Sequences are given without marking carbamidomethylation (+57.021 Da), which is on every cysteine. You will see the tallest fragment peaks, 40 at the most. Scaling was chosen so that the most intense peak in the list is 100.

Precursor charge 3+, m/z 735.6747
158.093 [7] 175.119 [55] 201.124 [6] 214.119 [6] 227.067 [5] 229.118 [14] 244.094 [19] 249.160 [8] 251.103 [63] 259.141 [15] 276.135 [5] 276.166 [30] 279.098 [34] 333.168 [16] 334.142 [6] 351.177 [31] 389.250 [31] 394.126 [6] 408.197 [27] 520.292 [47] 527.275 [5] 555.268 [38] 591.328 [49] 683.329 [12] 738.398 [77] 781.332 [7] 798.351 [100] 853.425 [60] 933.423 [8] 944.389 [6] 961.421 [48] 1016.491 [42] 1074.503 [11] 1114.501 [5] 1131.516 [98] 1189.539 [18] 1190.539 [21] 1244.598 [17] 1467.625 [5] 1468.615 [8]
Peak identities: y1 175.119 | y2 276.166 | y3 389.250 | y4 520.292 | y5 591.328 | y6 738.398 | y7 853.425 | y8 1016.491 | y9 1131.516 | y10 1244.598 | b3 351.177 | b4 408.197 | b5 555.268 | b6 683.329 | b7 798.351 | b8 961.421 | b9 1074.503 | b10 1189.539 | b12 1467.625 | y1-NH3 158.093 | y2-NH3 259.141 | y9-NH3 1114.501 | b3-H2O 333.168 | b7-NH3 781.332 | b8-NH3 944.389 | a5 527.275 | a8 933.423 | internal ID-CO 201.124 | internal NV 214.119 | internal ID 229.118 | internal QD 244.094 | internal DY-CO 251.103 | internal FQ 276.135 | internal DY 279.098 | internal DFA 334.142 | internal DYD 394.126 | b10 isotope 1190.539
Peptide call: HNVGFQDYIDYDFAMLTR, probability 0.99
PTMs: none
Bonds covered: 15 of 17
Measured neutral mass: 2204.002 Da
Residues the ladder does not order: H1-V3

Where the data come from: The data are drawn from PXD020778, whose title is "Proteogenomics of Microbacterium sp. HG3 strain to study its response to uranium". Organism of origin: Microbacterium sp. Conditions of this sample: strain: HG3. Protein digestion was performed with trypsin. For these measurements the instrument was Q Exactive HF.